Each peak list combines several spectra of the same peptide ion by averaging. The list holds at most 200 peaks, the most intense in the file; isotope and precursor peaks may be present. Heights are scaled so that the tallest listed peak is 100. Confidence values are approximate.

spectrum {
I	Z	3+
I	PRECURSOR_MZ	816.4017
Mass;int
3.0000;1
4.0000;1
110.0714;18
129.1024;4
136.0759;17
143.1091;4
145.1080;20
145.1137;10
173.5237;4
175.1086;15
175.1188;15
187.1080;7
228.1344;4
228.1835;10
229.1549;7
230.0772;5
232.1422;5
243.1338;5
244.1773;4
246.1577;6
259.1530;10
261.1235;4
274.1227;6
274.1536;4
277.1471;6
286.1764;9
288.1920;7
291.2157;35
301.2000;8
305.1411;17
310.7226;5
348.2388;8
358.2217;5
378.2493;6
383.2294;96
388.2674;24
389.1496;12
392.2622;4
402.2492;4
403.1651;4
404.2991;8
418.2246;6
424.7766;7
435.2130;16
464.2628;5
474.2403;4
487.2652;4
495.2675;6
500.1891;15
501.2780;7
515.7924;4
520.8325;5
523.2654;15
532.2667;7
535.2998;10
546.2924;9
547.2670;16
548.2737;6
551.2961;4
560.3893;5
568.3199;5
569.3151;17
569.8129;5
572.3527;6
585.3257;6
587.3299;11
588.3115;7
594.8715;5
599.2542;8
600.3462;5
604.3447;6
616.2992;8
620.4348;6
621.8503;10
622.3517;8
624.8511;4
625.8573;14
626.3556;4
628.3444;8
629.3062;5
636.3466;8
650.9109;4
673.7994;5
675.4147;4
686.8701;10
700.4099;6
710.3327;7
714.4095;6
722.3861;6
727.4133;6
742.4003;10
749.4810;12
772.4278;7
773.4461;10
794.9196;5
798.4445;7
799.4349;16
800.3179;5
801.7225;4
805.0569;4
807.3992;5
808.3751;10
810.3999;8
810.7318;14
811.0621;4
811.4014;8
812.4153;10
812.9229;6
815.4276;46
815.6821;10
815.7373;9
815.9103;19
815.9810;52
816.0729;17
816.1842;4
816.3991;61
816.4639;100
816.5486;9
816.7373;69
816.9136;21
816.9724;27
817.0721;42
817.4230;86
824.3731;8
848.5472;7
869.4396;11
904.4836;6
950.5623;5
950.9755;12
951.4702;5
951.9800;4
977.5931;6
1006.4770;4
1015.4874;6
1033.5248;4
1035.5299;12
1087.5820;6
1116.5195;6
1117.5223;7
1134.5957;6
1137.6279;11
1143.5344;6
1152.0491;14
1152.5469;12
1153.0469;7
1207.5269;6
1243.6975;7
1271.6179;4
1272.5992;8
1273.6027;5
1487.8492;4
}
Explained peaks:
* 291.2157 = y1 +K[iTRAQ4plex]
* 348.2388 = y2 +G
* 620.4348 = y3 +K[iTRAQ4plex]
* 310.7226 = y3^2+
* 749.4810 = y4 +E
* 848.5472 = y5 +V
* 424.7766 = y5^2+
* 977.5931 = y6 +E
* 1137.6279 = y7 +C[Carbamidomethyl]
* 569.3151 = y7^2+
* 625.8573 = y8^2+ +L
* 812.4153 = y12^2+
* 869.4396 = y13^2+ +N
* 950.9755 = y14^2+ +Y
* 1015.4874 = y15^2+ +E
* 305.1411 = b1 +[iTRAQ4plex]-C[Carbamidomethyl]
* 418.2246 = b2 +I
* 547.2670 = b3 +E
* 710.3327 = b4 +Y
* 824.3731 = b5 +N
* 1006.4770 = y15-H2O^2+
* 277.1471 = a1
* 810.3999 = prec-H2O^3+
* 810.7318 = prec-NH3^3+
* 816.3991 = prec^3+
* 389.1496 = int DLC[Carbamidomethyl]
* 403.1651 = int LC[Carbamidomethyl]E
* 136.0759 = imm(Y)
* 145.1080 = tag ion
* 548.2737 = b3 iso1
* 569.8129 = y7^2+ iso1
* 626.3556 = y8^2+ iso1
* 811.0621 = prec-NH3^3+ iso1
* 811.4014 = prec-NH3^3+ iso2
* 812.9229 = y12^2+ iso1
* 816.7373 = prec^3+ iso1
* 817.0721 = prec^3+ iso2
* 951.4702 = y14^2+ iso1
* 951.9800 = y14^2+ iso2
Proposed peptide: [iTRAQ4plex]-C[Carbamidomethyl]IEYNGSNDLC[Carbamidomethyl]EVEK[iTRAQ4plex]GK[iTRAQ4plex] (almost certain)
PTMs: an iTRAQ 4-plex tag on the N-terminus, carbamidomethylation on C1, carbamidomethylation on C11, an iTRAQ 4-plex tag on K15 and an iTRAQ 4-plex tag on K17 | Elemental formula: C94[13C]9H167N26[15N]3O35S2 | Monoisotopic mass: 2446.1834 Da | Matched intensity: 30% | Cleavages seen: 13 of 16

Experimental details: Source organism: Plasmodium falciparum. Spectra were acquired by HCD fragmentation.